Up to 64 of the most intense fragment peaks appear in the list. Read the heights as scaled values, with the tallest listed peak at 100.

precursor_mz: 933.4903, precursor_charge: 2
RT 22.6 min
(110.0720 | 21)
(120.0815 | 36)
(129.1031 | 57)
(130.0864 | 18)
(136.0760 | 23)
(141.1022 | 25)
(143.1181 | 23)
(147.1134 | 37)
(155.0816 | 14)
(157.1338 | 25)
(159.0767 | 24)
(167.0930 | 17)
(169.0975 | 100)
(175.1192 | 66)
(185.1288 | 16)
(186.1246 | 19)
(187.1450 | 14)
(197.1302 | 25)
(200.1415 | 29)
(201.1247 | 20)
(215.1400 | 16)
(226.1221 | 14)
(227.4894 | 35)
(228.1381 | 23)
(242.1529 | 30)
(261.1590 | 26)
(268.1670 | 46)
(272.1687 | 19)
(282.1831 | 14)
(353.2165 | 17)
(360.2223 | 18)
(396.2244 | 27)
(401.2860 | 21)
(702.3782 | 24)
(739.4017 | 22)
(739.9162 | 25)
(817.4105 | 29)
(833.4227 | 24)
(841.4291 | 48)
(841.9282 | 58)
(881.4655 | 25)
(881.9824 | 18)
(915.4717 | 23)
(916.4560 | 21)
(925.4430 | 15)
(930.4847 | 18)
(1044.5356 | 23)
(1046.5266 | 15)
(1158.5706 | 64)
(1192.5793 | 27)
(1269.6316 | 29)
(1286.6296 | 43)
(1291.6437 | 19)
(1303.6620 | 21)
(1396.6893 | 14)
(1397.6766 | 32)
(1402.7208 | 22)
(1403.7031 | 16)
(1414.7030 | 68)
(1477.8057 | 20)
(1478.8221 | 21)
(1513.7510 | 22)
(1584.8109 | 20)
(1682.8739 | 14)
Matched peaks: 175.1192 [y1]; 401.2860 [y3]; 702.3782 [y5]; 817.4105 [y6]; 930.4847 [y7]; 1044.5356 [y8]; 1158.5706 [y9]; 1286.6296 [y10]; 1414.7030 [y11]; 1513.7510 [y12]; 1584.8109 [y13]; 841.4291 [y14++]; 185.1288 [b2]; 282.1831 [b3]; 353.2165 [b4]; 1269.6316 [y10-NH3]; 1396.6893 [y11-H2O]; 1397.6766 [y11-NH3]; 157.1338 [a2]; 268.1670 [PAV internal]; 396.2244 [PAVQ internal]; 841.9282 [y14++ 13C]
ID: ALPAVQQNNLDED[Carbamidomethyl]LIR (low) / ALPAVQQNNLDE[Carbamidomethyl]DLIR (very low)
Same sequence; the site is what is uncertain.

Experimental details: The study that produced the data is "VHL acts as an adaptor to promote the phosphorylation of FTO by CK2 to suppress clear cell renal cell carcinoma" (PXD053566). The sample was prepared from Homo sapiens. Digestion: trypsin. Fragmentation by HCD; spectra measured on Q Exactive HF.